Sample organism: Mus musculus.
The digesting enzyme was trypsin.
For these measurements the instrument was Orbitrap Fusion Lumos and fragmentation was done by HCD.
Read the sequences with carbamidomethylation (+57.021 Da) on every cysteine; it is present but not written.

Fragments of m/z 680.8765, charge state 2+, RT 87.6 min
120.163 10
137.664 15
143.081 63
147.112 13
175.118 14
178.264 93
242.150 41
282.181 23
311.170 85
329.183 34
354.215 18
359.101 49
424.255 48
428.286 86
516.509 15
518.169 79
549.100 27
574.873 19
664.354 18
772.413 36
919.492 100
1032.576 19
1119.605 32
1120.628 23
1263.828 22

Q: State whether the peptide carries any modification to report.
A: Yes; carbamylation on the N-terminus.

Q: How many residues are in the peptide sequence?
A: It has 12 residues.

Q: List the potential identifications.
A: [Carbamyl]-VVSLFSEQPLAK (0.85); else something unlisted (0.15)

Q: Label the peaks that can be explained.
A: y1 147.112; y4 428.286; y7 772.413; y8 919.492; y9 1032.576; y10 1119.605; b1 143.081; b2 242.150; b3 329.183; b3-H2O 311.170; b4-H2O 424.255; int. PLA 282.181